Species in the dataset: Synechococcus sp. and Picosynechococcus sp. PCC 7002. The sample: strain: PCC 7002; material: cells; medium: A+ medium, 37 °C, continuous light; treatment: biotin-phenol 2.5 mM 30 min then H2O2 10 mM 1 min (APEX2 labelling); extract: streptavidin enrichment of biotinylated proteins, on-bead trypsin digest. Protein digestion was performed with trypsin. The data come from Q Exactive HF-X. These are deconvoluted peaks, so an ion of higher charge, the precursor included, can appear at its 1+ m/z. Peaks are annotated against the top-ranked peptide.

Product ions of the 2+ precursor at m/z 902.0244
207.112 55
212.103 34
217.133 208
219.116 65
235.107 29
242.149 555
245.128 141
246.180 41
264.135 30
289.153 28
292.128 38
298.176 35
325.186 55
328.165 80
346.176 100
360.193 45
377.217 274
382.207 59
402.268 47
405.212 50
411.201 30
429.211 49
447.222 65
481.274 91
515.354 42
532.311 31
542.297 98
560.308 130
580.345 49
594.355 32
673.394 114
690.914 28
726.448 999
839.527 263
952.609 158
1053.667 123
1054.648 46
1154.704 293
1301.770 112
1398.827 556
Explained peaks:
ion	m/z
y2 +VK	246.18
y4 +GV	402.27
y5 +L	515.35
y7 +PN	726.45
y8 +I	839.53
y9 +L	952.61
y10 +T	1053.67
y11 +T	1154.70
y12 +F	1301.77
y13 +P	1398.83
b3 +IGA	242.15
b4 +Y	405.21
y13-H2O²⁺	690.91
a4	377.22
int. AY-CO	207.11
int. PN	212.10
int. PF-CO	217.13
int. AY	235.11
int. PF	245.13
int. GAY	292.13
int. IPN	325.19
int. PFT-H2O	328.17
int. PFT	346.18
int. PNLG	382.21
int. PFTT	447.22
int. PNLGV	481.27
int. PFTTL	560.31
int. PNLGVV	580.35
Proposed peptide: IGAYPFTTLIPNLGVVK, 99%
Modifications: none
Precursor mass error: +0.0 ppm
Matched intensity: 89%
Neutral mass: 1802.034 Da
Order not fixed by the main ion series: I1-A3, P11-N12, G14-V15, V16-K17